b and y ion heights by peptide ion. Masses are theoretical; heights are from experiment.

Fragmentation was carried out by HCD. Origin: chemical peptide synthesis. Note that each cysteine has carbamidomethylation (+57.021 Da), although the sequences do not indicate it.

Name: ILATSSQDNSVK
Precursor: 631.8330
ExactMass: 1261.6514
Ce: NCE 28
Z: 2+
mz: [1036.491, 227.175, 965.453, 864.406, 777.374, 298.213, 1149.575, 575.291, 399.260, 518.749, 690.342, 447.256, 562.283, 147.113, 483.230, 432.707, 246.181, 701.383, 486.292, 333.213]
intensity: [1000, 632, 421, 351, 194, 173, 89, 67, 66, 54, 52, 48, 48, 44, 43, 25, 18, 15, 15, 14]
ann: ["y10", "b2", "y9", "y8", "y7", "b3", "y11", "y11^2", "b4", "y10^2", "y6", "y4", "y5", "y1", "y9^2", "y8^2", "y2", "b7", "b5", "y3"]

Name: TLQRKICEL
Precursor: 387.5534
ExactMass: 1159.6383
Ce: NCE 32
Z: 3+
mz: [132.102, 450.758, 215.139, 627.394, 473.761, 499.299, 530.303, 370.742, 740.478, 662.354, 515.279, 818.455, 421.175]
intensity: [1000, 799, 455, 437, 410, 298, 291, 158, 133, 99, 89, 70, 63]
ann: ["y1", "b7^2", "b2", "b5", "y7^2", "b4", "y8^2", "b6^2", "b6", "y5", "b8^2", "y6", "y3"]

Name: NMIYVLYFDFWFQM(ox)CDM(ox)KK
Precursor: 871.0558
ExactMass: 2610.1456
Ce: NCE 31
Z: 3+
mz: [359.175, 246.091, 995.930, 1119.463, 939.388, 1126.996, 422.243, 1045.465, 147.113, 1305.542, 1452.611, 1567.638, 972.395, 537.270, 844.336]
intensity: [1000, 949, 323, 301, 244, 170, 158, 149, 149, 132, 131, 109, 105, 103, 97]
ann: ["b3", "b2", "y14^2", "y8", "y13^2", "y16^2", "y3", "y15^2", "y1", "y9", "y10", "y11", "y7", "y4", "y6"]

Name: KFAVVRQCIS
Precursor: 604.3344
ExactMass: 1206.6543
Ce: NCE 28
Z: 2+
mz: [932.498, 1079.567, 551.813, 861.461, 762.393, 495.271, 276.171, 663.324, 106.050, 446.276, 347.208, 219.134, 545.345]
intensity: [1000, 802, 615, 320, 317, 245, 197, 161, 89, 85, 62, 58, 48]
ann: ["y8", "y9", "b9^2", "y7", "y6", "b8^2", "b2", "y5", "y1", "b4", "b3", "y2", "b5"]